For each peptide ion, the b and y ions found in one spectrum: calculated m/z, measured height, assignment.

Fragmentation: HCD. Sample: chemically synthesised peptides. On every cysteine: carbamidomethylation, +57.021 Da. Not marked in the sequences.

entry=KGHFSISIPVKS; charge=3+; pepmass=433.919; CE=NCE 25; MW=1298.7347
| m/z (Th) | Relative intensity | Annotation |
| ----- | ----- | ----- |
| 106.050 | 3 | y1 |
| 215.637 | 26 | y4 2+ |
| 234.145 | 34 | y2 |
| 235.629 | 1 | b4 2+ |
| 272.179 | 2 | y5 2+ |
| 279.145 | 11 | b5 2+ |
| 323.183 | 7 | b3 |
| 333.213 | 4 | y3 |
| 335.687 | 11 | b6 2+ |
| 379.203 | 26 | b7 2+ |
| 430.266 | 100 | y4 |
| 435.745 | 17 | b8 2+ |
| 470.251 | 3 | b4 |
| 484.272 | 8 | b9 2+ |
| 533.806 | 1 | b10 2+ |
| 543.350 | 9 | y5 |
| 557.283 | 12 | b5 |
| 630.382 | 19 | y6 |
| 670.367 | 6 | b6 |
| 743.466 | 4 | y7 |
| 757.399 | 23 | b7 |
| 830.498 | 2 | y8 |
| 870.483 | 10 | b8 |
//

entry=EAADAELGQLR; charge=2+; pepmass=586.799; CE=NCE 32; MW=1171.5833
| m/z (Th) | Relative intensity | Annotation |
| ----- | ----- | ----- |
| 175.119 | 11 | y1 |
| 201.087 | 39 | b2 |
| 272.124 | 4 | b3 |
| 288.203 | 10 | y2 |
| 387.151 | 12 | b4 |
| 416.262 | 8 | y3 |
| 458.188 | 4 | b5 |
| 473.283 | 88 | y4 |
| 586.367 | 100 | y5 |
| 587.231 | 2 | b6 |
| 715.410 | 79 | y6 |
| 786.447 | 68 | y7 |
| 901.474 | 61 | y8 |
| 972.511 | 58 | y9 |
| 1043.548 | 4 | y10 |
//

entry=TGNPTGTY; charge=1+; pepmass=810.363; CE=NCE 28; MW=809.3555
| m/z (Th) | Relative intensity | Annotation |
| ----- | ----- | ----- |
| 159.076 | 3 | b2 |
| 182.081 | 2 | y1 |
| 273.119 | 16 | b3 |
| 340.150 | 3 | y3 |
| 370.172 | 5 | b4 |
| 441.198 | 3 | y4 |
| 471.220 | 10 | b5 |
| 528.241 | 12 | b6 |
| 538.251 | 100 | y5 |
| 629.289 | 14 | b7 |
| 652.294 | 7 | y6 |
//

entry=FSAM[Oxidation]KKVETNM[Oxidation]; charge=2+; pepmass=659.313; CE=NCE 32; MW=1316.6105
| m/z (Th) | Relative intensity | Annotation |
| ----- | ----- | ----- |
| 166.053 | 100 | y1 |
| 235.108 | 37 | b2 |
| 280.096 | 54 | y2 |
| 306.145 | 19 | b3 |
| 381.144 | 23 | y3 |
| 453.180 | 13 | b4 |
| 506.744 | 8 | y8 2+ |
| 510.186 | 10 | y4 |
| 519.768 | 10 | b9 2+ |
| 542.262 | 33 | y9 2+ |
| 576.790 | 21 | b10 2+ |
| 585.778 | 46 | y10 2+ |
| 709.370 | 13 | b6 |
| 737.350 | 17 | y6 |
| 808.439 | 13 | b7 |
| 865.445 | 27 | y7 |
| 937.481 | 17 | b8 |
| 1038.529 | 10 | b9 |
//

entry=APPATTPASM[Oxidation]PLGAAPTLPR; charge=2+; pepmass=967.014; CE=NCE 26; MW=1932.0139
| m/z (Th) | Relative intensity | Annotation |
| ----- | ----- | ----- |
| 169.097 | 30 | b2 |
| 266.150 | 15 | b3 |
| 272.172 | 23 | y2 |
| 337.187 | 21 | b4 |
| 385.256 | 2 | y3 |
| 438.235 | 23 | b5 |
| 539.282 | 74 | b6 |
| 583.356 | 40 | y5 |
| 636.335 | 2 | b7 |
| 654.393 | 18 | y6 |
| 697.877 | 26 | y14 2+ |
| 707.372 | 9 | b8 |
| 725.430 | 5 | y7 |
| 748.401 | 8 | y15 2+ |
| 782.452 | 12 | y8 |
| 794.404 | 8 | b9 |
| 798.924 | 2 | y16 2+ |
| 882.969 | 40 | y18 2+ |
| 931.496 | 74 | y19 2+ |
| 941.440 | 21 | b10 |
| 992.589 | 54 | y10 |
| 1139.624 | 9 | y11 |
| 1151.577 | 4 | b12 |
| 1226.656 | 12 | y12 |
| 1279.635 | 5 | b14 |
| 1297.693 | 4 | y13 |
| 1350.672 | 14 | b15 |
| 1394.746 | 100 | y14 |
| 1495.794 | 16 | y15 |
| 1548.773 | 2 | b17 |
| 1596.841 | 8 | y16 |
| 1661.857 | 2 | b18 |
| 1667.879 | 2 | y17 |
| 1764.931 | 13 | y18 |
//

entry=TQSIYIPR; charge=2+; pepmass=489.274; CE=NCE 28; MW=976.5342
| m/z (Th) | Relative intensity | Annotation |
| ----- | ----- | ----- |
| 175.119 | 2 | y1 |
| 230.114 | 40 | b2 |
| 272.172 | 12 | y2 |
| 317.146 | 9 | b3 |
| 385.256 | 7 | y3 |
| 438.751 | 1 | y7 2+ |
| 548.319 | 35 | y4 |
| 661.403 | 17 | y5 |
| 748.435 | 100 | y6 |
//